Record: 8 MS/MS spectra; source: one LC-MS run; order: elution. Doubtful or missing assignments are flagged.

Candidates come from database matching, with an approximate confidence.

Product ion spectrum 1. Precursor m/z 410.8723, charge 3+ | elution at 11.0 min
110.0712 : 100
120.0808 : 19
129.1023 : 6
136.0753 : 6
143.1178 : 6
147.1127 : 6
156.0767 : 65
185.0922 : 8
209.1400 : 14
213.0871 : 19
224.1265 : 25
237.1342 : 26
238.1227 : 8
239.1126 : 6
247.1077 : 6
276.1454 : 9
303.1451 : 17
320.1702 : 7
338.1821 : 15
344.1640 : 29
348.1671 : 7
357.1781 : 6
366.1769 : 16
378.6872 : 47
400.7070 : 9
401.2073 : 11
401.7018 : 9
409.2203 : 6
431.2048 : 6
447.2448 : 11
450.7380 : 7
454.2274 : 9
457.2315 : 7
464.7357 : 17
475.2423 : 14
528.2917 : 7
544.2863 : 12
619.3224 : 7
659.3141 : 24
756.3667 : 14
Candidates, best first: {"HVTHPDIQFH": "firm, 99%"}
Mods: none
Theoretical neutral mass: 1229.5942 Da
Cleavages seen: 8 of 9
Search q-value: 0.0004
Observed mass: 1229.595 Da
Marked peaks:
110.0712 : 100 <Imm-H>
120.0808 : 19 <Imm-F>
129.1023 : 6 <n/a>
136.0753 : 6 <n/a>
143.1178 : 6 <n/a>
147.1127 : 6 <n/a>
156.0767 : 65 <y1+>
185.0922 : 8 <internal PD-CO>
209.1400 : 14 <a2+>
213.0871 : 19 <internal PD>
224.1265 : 25 <n/a>
237.1342 : 26 <b2+>
238.1227 : 8 <b4++>
239.1126 : 6 <internal TH>
247.1077 : 6 <n/a>
276.1454 : 9 <n/a>
303.1451 : 17 <y2+>
320.1702 : 7 <b3-H2O+>
338.1821 : 15 <b3+>
344.1640 : 29 <b6++>
348.1671 : 7 <n/a>
357.1781 : 6 <internal DIQ>
366.1769 : 16 <n/a>
378.6872 : 47 <y6++>
400.7070 : 9 <b7++>
401.2073 : 11 <n/a>
401.7018 : 9 <n/a>
409.2203 : 6 <n/a>
431.2048 : 6 <y3+>
447.2448 : 11 <a4+>
450.7380 : 7 <n/a>
454.2274 : 9 <internal PDIQ>
457.2315 : 7 <b4-H2O+>
464.7357 : 17 <b8++>
475.2423 : 14 <b4+>
528.2917 : 7 <n/a>
544.2863 : 12 <y4+>
619.3224 : 7 <n/a>
659.3141 : 24 <y5+>
756.3667 : 14 <y6+>

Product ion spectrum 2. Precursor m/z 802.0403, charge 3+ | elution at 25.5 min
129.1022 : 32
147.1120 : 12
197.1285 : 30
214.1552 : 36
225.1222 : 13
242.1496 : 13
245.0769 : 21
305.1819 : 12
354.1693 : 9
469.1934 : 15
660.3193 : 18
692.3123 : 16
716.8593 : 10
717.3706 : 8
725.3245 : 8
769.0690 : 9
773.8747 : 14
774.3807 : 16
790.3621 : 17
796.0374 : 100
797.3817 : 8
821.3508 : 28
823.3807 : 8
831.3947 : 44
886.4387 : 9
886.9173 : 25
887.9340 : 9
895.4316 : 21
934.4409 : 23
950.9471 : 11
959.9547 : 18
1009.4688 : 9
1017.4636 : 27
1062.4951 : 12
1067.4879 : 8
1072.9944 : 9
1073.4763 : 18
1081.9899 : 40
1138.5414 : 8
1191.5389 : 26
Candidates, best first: {"QLEDEQNN(deam)LKEQLEEEESAK": "fair, 65%", "QLEDEQN(deam)NLKEQLEEEESAK": "speculative, 35%"}
Localization is not certain.
Observed mass: 2403.099 Da
Marked peaks, taking the likeliest candidate:
129.1022 : 32 <y1-H2O+>
147.1120 : 12 <y1+>
197.1285 : 30 <n/a>
214.1552 : 36 <a2+>
225.1222 : 13 <b2-NH3+>
242.1496 : 13 <b2+>
245.0769 : 21 <internal ED>
305.1819 : 12 <y3+>
354.1693 : 9 <b3-NH3+>
469.1934 : 15 <b4-NH3+>
660.3193 : 18 <y11++>
692.3123 : 16 <y6+>
716.8593 : 10 <y12++>
717.3706 : 8 <n/a>
725.3245 : 8 <b6-H2O+>
769.0690 : 9 <n/a>
773.8747 : 14 <n/a>
774.3807 : 16 <y13++>
790.3621 : 17 <n/a>
796.0374 : 100 <prec-H2O+++>
797.3817 : 8 <n/a>
821.3508 : 28 <y7+>
823.3807 : 8 <n/a>
831.3947 : 44 <y14++>
886.4387 : 9 <n/a>
886.9173 : 25 <y15-NH3++>
887.9340 : 9 <n/a>
895.4316 : 21 <y15++>
934.4409 : 23 <y8+>
950.9471 : 11 <y16-H2O++>
959.9547 : 18 <y16++>
1009.4688 : 9 <n/a>
1017.4636 : 27 <y17++>
1062.4951 : 12 <y9+>
1067.4879 : 8 <n/a>
1072.9944 : 9 <y18-H2O++>
1073.4763 : 18 <y18-NH3++>
1081.9899 : 40 <y18++>
1138.5414 : 8 <y19++>
1191.5389 : 26 <y10+>

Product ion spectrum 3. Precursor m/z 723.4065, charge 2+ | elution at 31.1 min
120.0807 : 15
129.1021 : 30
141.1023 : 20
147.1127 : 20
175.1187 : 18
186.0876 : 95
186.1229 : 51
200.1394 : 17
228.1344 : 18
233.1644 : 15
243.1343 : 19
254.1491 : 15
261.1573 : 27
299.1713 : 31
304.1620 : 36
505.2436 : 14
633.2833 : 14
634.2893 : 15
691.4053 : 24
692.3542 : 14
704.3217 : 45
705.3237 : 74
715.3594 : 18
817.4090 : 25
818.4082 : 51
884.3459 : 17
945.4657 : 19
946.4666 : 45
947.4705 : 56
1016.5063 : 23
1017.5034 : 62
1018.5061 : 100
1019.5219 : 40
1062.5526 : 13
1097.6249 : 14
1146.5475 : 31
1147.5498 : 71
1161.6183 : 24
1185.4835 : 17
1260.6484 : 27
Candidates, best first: {"K(cam)VVEM(ox)GLEILNK": "speculative, 30%", "(cam)-KVVEM(ox)GLEILNK": "speculative, 10%"}
Localization is not certain.
Observed mass: 1444.798 Da
Marked peaks, taking the likeliest candidate:
120.0807 : 15 <n/a>
129.1021 : 30 <y1-H2O+>
141.1023 : 20 <n/a>
147.1127 : 20 <y1+>
175.1187 : 18 <n/a>
186.0876 : 95 <n/a>
186.1229 : 51 <n/a>
200.1394 : 17 <n/a>
228.1344 : 18 <n/a>
233.1644 : 15 <n/a>
243.1343 : 19 <n/a>
254.1491 : 15 <n/a>
261.1573 : 27 <y2+>
299.1713 : 31 <n/a>
304.1620 : 36 <n/a>
505.2436 : 14 <n/a>
633.2833 : 14 <n/a>
634.2893 : 15 <n/a>
691.4053 : 24 <prec-CH4SO++>
692.3542 : 14 <n/a>
704.3217 : 45 <n/a>
705.3237 : 74 <n/a>
715.3594 : 18 <n/a>
817.4090 : 25 <n/a>
818.4082 : 51 <n/a>
884.3459 : 17 <n/a>
945.4657 : 19 <n/a>
946.4666 : 45 <n/a>
947.4705 : 56 <n/a>
1016.5063 : 23 <n/a>
1017.5034 : 62 <n/a>
1018.5061 : 100 <n/a>
1019.5219 : 40 <n/a>
1062.5526 : 13 <y9+>
1097.6249 : 14 <y10-CH4SO+>
1146.5475 : 31 <n/a>
1147.5498 : 71 <n/a>
1161.6183 : 24 <y10+>
1185.4835 : 17 <n/a>
1260.6484 : 27 <n/a>

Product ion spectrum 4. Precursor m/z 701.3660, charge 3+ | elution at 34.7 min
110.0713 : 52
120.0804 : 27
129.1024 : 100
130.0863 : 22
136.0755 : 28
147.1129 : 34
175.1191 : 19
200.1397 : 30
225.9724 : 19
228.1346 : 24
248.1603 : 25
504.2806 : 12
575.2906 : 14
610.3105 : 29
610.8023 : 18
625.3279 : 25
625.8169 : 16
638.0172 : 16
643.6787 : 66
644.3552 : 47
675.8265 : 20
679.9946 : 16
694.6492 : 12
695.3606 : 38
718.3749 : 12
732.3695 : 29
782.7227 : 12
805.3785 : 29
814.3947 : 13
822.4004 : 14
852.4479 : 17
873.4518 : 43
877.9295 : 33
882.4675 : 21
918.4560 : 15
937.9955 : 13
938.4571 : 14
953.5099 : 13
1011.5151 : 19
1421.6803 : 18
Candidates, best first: {"GDIRPAIETHEMLYQVTK at M+1": "firm, 99%"}
Mods: none
Theoretical neutral mass: 2100.0674 Da
Cleavages seen: 10 of 17
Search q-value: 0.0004
Observed mass: 2101.076 Da (M+1 peak)
Marked peaks:
110.0713 : 52 <Imm-H>
120.0804 : 27 <n/a>
129.1024 : 100 <y1-H2O+>
130.0863 : 22 <y1-NH3+>
136.0755 : 28 <Imm-Y>
147.1129 : 34 <y1+>
175.1191 : 19 <n/a>
200.1397 : 30 <internal QV-CO>
225.9724 : 19 <n/a>
228.1346 : 24 <internal QV>
248.1603 : 25 <y2+>
504.2806 : 12 <internal LYQV>
575.2906 : 14 <n/a>
610.3105 : 29 <b11++>
610.8023 : 18 <n/a>
625.3279 : 25 <n/a>
625.8169 : 16 <n/a>
638.0172 : 16 <n/a>
643.6787 : 66 <y16+++>
644.3552 : 47 <n/a>
675.8265 : 20 <b12++>
679.9946 : 16 <n/a>
694.6492 : 12 <n/a>
695.3606 : 38 <prec-NH3+++>
718.3749 : 12 <n/a>
732.3695 : 29 <b13++>
782.7227 : 12 <n/a>
805.3785 : 29 <b14-NH3++>
814.3947 : 13 <n/a>
822.4004 : 14 <n/a>
852.4479 : 17 <b8+>
873.4518 : 43 <n/a>
877.9295 : 33 <b15++>
882.4675 : 21 <y7+>
918.4560 : 15 <b16-H2O++>
937.9955 : 13 <n/a>
938.4571 : 14 <n/a>
953.5099 : 13 <b9+>
1011.5151 : 19 <y8+>
1421.6803 : 18 <n/a>

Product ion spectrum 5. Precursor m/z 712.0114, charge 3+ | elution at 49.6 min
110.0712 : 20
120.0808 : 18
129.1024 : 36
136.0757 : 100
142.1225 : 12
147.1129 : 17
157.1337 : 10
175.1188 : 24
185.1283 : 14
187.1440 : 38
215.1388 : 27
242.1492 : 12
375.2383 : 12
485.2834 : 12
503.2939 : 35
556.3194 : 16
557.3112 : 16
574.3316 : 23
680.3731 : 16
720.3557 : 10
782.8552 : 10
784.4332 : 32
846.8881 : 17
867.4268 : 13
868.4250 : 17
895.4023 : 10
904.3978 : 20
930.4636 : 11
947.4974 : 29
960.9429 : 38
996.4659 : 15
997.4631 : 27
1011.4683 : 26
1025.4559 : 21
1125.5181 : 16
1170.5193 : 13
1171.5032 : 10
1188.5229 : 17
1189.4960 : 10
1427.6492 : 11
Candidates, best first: no confident match
Observed mass: 2133.012 Da

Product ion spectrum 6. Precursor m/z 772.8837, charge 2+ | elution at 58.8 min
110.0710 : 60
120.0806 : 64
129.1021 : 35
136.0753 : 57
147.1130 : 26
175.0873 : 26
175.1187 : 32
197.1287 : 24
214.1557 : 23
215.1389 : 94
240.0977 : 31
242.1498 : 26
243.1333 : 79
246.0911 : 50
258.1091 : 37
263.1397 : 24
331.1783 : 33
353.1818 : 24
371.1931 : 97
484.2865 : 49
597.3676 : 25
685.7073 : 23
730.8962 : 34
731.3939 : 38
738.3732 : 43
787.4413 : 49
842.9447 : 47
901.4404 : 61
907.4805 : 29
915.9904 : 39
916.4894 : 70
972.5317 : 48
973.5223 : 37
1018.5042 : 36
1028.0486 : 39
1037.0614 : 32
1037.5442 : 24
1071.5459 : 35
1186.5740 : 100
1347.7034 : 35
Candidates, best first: {"MGGLN(deam)GLYSAYLER": "fair, 65%", "MGGLNGLYSAYLER at M+1": "speculative, 20%"}
Either deamidation, or the instrument picked a heavier isotope.
Observed mass: 1543.753 Da
Marked peaks, taking the likeliest candidate:
110.0710 : 60 <n/a>
120.0806 : 64 <n/a>
129.1021 : 35 <n/a>
136.0753 : 57 <Imm-Y>
147.1130 : 26 <n/a>
175.0873 : 26 <n/a>
175.1187 : 32 <y1+>
197.1287 : 24 <n/a>
214.1557 : 23 <n/a>
215.1389 : 94 <n/a>
240.0977 : 31 <n/a>
242.1498 : 26 <n/a>
243.1333 : 79 <n/a>
246.0911 : 50 <b3+>
258.1091 : 37 <n/a>
263.1397 : 24 <n/a>
331.1783 : 33 <n/a>
353.1818 : 24 <n/a>
371.1931 : 97 <n/a>
484.2865 : 49 <n/a>
597.3676 : 25 <n/a>
685.7073 : 23 <n/a>
730.8962 : 34 <n/a>
731.3939 : 38 <n/a>
738.3732 : 43 <y6+>
787.4413 : 49 <n/a>
842.9447 : 47 <n/a>
901.4404 : 61 <y7+>
907.4805 : 29 <n/a>
915.9904 : 39 <n/a>
916.4894 : 70 <n/a>
972.5317 : 48 <n/a>
973.5223 : 37 <n/a>
1018.5042 : 36 <n/a>
1028.0486 : 39 <n/a>
1037.0614 : 32 <n/a>
1037.5442 : 24 <n/a>
1071.5459 : 35 <y9+>
1186.5740 : 100 <y10+>
1347.7034 : 35 <n/a>

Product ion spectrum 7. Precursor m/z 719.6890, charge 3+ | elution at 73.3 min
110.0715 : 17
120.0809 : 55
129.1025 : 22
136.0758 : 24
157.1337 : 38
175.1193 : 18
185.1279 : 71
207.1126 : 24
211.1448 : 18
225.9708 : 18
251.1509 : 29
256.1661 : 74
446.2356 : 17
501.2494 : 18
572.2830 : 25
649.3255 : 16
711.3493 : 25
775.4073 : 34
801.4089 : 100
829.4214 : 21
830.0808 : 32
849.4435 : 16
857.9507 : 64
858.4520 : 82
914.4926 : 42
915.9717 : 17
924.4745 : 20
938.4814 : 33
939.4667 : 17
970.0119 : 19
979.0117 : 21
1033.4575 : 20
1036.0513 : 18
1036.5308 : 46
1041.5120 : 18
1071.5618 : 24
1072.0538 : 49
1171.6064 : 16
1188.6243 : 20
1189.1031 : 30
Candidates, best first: {"LHPDTFVQLAM(ox)QWAYYR at M+2": "good, 90%"}
Mods: oxidation on M11
Theoretical neutral mass: 2154.0357 Da
Cleavages seen: 7 of 16
Observed mass: 2156.045 Da (M+2 peak)
Marked peaks:
110.0715 : 17 <Imm-H>
120.0809 : 55 <Imm-F>
129.1025 : 22 <n/a>
136.0758 : 24 <Imm-Y>
157.1337 : 38 <n/a>
175.1193 : 18 <y1+>
185.1279 : 71 <n/a>
207.1126 : 24 <n/a>
211.1448 : 18 <n/a>
225.9708 : 18 <n/a>
251.1509 : 29 <b2+>
256.1661 : 74 <n/a>
446.2356 : 17 <n/a>
501.2494 : 18 <y3+>
572.2830 : 25 <y4+>
649.3255 : 16 <n/a>
711.3493 : 25 <b6+>
775.4073 : 34 <n/a>
801.4089 : 100 <n/a>
829.4214 : 21 <n/a>
830.0808 : 32 <n/a>
849.4435 : 16 <n/a>
857.9507 : 64 <n/a>
858.4520 : 82 <n/a>
914.4926 : 42 <n/a>
915.9717 : 17 <n/a>
924.4745 : 20 <n/a>
938.4814 : 33 <b8+>
939.4667 : 17 <n/a>
970.0119 : 19 <n/a>
979.0117 : 21 <n/a>
1033.4575 : 20 <y7+>
1036.0513 : 18 <n/a>
1036.5308 : 46 <n/a>
1041.5120 : 18 <n/a>
1071.5618 : 24 <n/a>
1072.0538 : 49 <n/a>
1171.6064 : 16 <n/a>
1188.6243 : 20 <n/a>
1189.1031 : 30 <n/a>

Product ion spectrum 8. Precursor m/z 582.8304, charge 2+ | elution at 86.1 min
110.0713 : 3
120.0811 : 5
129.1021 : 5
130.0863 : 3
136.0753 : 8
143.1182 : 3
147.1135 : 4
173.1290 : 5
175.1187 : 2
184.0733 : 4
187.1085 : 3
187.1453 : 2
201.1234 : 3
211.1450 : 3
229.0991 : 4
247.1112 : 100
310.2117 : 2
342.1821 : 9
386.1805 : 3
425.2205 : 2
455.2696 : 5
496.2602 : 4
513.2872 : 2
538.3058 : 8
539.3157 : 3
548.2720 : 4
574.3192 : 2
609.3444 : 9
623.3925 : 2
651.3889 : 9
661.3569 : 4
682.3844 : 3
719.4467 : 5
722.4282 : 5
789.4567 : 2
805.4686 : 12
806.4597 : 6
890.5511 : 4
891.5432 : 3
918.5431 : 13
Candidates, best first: {"IPVPMLPGLPM": "firm, 99%"}
Mods: none
Theoretical neutral mass: 1163.6447 Da
Cleavages seen: 6 of 10
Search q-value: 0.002
Observed mass: 1163.646 Da
Marked peaks:
110.0713 : 3 <n/a>
120.0811 : 5 <n/a>
129.1021 : 5 <n/a>
130.0863 : 3 <n/a>
136.0753 : 8 <n/a>
143.1182 : 3 <n/a>
147.1135 : 4 <n/a>
173.1290 : 5 <n/a>
175.1187 : 2 <n/a>
184.0733 : 4 <n/a>
187.1085 : 3 <n/a>
187.1453 : 2 <n/a>
201.1234 : 3 <n/a>
211.1450 : 3 <b2+>
229.0991 : 4 <y2-H2O+>
247.1112 : 100 <y2+>
310.2117 : 2 <b3+>
342.1821 : 9 <y3-H2O+>
386.1805 : 3 <n/a>
425.2205 : 2 <internal PVPM>
455.2696 : 5 <n/a>
496.2602 : 4 <internal PMLPG>
513.2872 : 2 <n/a>
538.3058 : 8 <b5+>
539.3157 : 3 <n/a>
548.2720 : 4 <n/a>
574.3192 : 2 <prec-NH3++>
609.3444 : 9 <internal PMLPGL>
623.3925 : 2 <a6+>
651.3889 : 9 <b6+>
661.3569 : 4 <n/a>
682.3844 : 3 <n/a>
719.4467 : 5 <n/a>
722.4282 : 5 <n/a>
789.4567 : 2 <n/a>
805.4686 : 12 <b8+>
806.4597 : 6 <n/a>
890.5511 : 4 <a9+>
891.5432 : 3 <n/a>
918.5431 : 13 <b9+>

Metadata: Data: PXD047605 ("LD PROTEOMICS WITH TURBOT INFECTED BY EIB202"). The analysed material came from Scophthalmus maximus. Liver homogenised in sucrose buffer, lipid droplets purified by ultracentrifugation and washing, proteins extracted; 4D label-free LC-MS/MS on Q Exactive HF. Recorded for this sample: material: liver lipid droplets; time: 48 hours post-injection; treatment: PBS injection (control). The digestion used trypsin. Run on Q Exactive HF, fragmented with HCD.